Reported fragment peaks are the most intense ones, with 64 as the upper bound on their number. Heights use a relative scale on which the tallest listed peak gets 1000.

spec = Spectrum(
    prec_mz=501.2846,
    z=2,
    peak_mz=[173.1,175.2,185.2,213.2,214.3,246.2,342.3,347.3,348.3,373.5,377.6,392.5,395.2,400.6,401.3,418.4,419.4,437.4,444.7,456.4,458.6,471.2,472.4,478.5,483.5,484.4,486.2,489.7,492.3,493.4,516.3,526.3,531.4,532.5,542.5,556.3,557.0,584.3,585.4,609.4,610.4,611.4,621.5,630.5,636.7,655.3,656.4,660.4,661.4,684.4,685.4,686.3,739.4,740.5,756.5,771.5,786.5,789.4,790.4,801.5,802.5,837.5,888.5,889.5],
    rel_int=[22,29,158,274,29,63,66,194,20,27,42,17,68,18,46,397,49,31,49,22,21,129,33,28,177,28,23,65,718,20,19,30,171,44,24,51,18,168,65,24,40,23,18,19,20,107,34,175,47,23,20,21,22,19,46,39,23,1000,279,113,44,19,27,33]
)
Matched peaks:
175.2 y1 +R
246.2 y2 +A
347.3 y3 +T
418.4 y4 +A
531.4 y5 +I
660.4 y6 +E
789.4 y7 +E
888.5 y8 +V
213.2 b2 +IV
342.3 b3 +E
471.2 b4 +E
584.3 b5 +I
655.3 b6 +A
756.5 b7 +T
401.3 y4-NH3
771.5 y7-H2O
185.2 a2
492.3 precursor-H2O++
419.4 y4 isotope
472.4 b4 isotope
532.5 y5 isotope
585.4 b5 isotope
656.4 b6 isotope
661.4 y6 isotope
790.4 y7 isotope
Call: IVEEIATAR
P(correct): 99%
Molecular formula: C43H76N12O15
Calculated monoisotopic mass: 1000.5553 Da
Mass error: -0.7 ppm
Bonds covered: 8 of 8
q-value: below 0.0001

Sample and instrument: The study covers Bathymodiolus thermophilus and Bathymodiolus azoricus. Experimental condition: material: gill tissue. Enzyme: trypsin. Expect fragment mass errors of up to 0.5 m/z.